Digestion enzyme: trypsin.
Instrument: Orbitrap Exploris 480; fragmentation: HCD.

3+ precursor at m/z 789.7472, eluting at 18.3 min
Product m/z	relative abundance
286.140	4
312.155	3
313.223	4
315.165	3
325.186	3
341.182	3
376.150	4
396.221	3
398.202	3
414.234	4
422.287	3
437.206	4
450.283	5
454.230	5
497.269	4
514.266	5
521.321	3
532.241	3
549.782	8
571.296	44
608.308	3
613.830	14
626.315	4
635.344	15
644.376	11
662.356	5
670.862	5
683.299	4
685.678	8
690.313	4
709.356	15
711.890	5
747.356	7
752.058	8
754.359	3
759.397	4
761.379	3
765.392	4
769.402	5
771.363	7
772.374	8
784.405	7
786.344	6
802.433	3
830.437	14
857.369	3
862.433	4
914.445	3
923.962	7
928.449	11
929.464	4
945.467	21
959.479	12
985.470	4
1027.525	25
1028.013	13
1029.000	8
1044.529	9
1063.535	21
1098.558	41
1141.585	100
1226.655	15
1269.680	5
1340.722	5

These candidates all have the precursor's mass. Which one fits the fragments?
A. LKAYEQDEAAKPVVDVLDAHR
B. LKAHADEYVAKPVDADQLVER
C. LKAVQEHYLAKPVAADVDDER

Candidate B, LKAHADEYVAKPVDADQLVER. Compare the matched b and y ions: 3 for A, 30 for B and 4 for C.

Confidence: almost certain, 99%
Peaks accounted for:
1141.585,y(10)
571.296,y(10)^2
1098.558,b(10)
1027.525,b(9)
945.467,y(8)
1063.535,y(19)^2
1226.655,b(11)
709.356,y(19)^3
635.344,y(11)^2
613.830,b(11)^2
830.437,y(7)
1028.013,y(18)^2
959.479,y(17)^2
644.376,y(5)
928.449,b(8)
1044.529,y(9)
752.058,y(20)^3
685.678,y(18)^3
549.782,b(10)^2
923.962,y(16)^2
711.890,b(13)^2
769.402,b(14)^2
1340.722,y(12)
1269.680,y(11)
662.356,b(12)^2
450.283,b(4)
514.266,b(9)^2
670.862,y(12)^2
313.223,b(3)
765.392,b(7)
759.397,y(6)
286.140,int VDA
862.433,b(16)^2
422.287,a(4)
312.155,int PVD
521.321,b(5)